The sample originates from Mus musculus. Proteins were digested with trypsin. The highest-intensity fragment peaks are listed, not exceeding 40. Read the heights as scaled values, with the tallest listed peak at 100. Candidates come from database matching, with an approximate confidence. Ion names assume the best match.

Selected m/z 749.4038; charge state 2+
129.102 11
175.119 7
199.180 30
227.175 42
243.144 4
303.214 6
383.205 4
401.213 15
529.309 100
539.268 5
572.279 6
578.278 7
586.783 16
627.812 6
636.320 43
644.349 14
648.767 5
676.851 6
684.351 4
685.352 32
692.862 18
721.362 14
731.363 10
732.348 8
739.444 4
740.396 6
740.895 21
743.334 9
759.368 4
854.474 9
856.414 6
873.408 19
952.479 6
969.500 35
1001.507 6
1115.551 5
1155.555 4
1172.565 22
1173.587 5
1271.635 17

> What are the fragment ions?
303.214 -> y2 +RK, 529.309 -> y4 +PE, 759.368 -> y6 +DD, 873.408 -> y7 +N, 1001.507 -> y8 +K, 1115.551 -> y9 +N, 1172.565 -> y10 +G, 586.783 -> y10++, 1271.635 -> y11 +V, 636.320 -> y11++, 692.862 -> y12++ +L, 227.175 -> b2 +IL, 739.444 -> b7, 854.474 -> b8 +D, 969.500 -> b9 +D, 129.102 -> y1-H2O, 578.278 -> y10-NH3++, 627.812 -> y11-NH3++, 684.351 -> y12-NH3++, 952.479 -> b9-NH3, 199.180 -> a2, 740.396 -> p-H2O++, 740.895 -> p-NH3++, 243.144 -> NK internal, 383.205 -> PER internal

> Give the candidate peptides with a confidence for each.
#1 ILVGNKNDDPERK | 99%

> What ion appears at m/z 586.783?
Assignment for m/z 586.783: y10++, i.e. the last 10 residues (GNKNDDPERK), charge 2+.

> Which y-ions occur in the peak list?
y2, y4, y6, y7, y8, y9, y10, y11 and y12.